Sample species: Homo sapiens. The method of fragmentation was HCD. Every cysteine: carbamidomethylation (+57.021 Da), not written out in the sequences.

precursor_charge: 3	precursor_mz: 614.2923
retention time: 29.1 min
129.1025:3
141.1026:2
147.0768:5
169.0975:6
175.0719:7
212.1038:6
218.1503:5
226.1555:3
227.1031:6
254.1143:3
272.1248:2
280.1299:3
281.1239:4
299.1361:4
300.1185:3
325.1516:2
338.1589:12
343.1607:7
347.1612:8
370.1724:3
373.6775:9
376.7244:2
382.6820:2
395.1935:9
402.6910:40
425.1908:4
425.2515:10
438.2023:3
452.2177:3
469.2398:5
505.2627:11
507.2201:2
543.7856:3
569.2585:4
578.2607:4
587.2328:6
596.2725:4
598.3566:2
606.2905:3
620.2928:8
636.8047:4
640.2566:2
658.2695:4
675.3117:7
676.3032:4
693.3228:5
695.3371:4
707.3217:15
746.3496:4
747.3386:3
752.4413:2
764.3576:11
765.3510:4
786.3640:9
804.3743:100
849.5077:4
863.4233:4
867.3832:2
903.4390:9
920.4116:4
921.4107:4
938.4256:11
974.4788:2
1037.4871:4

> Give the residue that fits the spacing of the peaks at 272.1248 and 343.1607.
A residue mass of 71.0371, that of alanine (A), matches the observed gap of 71.0359.

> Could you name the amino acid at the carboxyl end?
The residue is lysine (K).

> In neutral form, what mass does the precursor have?
1839.855 Da, i.e. (m/z − 1.00728) × 3.

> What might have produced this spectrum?
SSPAPEPNSAVPSDGTEAK [99%]

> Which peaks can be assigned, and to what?
- y1-18, 129.1025
- int(PA-28), 141.1026
- a2, 147.0768
- int(PA), 169.0975
- b2, 175.0719
- int(PN), 212.1038
- y2, 218.1503
- int(PE), 227.1031
- b3-18, 254.1143
- b3, 272.1248
- int(PNS-18), 281.1239
- int(PNS), 299.1361
- int(PSD), 300.1185
- b4-18, 325.1516
- b4, 343.1607
- int(PNSA), 370.1724
- int(PAPE), 395.1935
- y8(2+), 402.6910
- int(PEPN), 438.2023
- int(PNSAV), 469.2398
- y5, 505.2627
- b6, 569.2585
- int(PSDGTE), 587.2328
- int(PEPNSA), 596.2725
- int(PAPEPN), 606.2905
- y6, 620.2928
- y13(2+), 636.8047
- y7, 707.3217
- y8-18, 786.3640
- y8, 804.3743
- b9, 867.3832
- y9, 903.4390
- b10-18, 920.4116
- b10-18+i, 921.4107
- b10, 938.4256
- y10, 974.4788
- b11, 1037.4871

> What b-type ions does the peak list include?
b2, b3, b4, b6, b9, b10 and b11.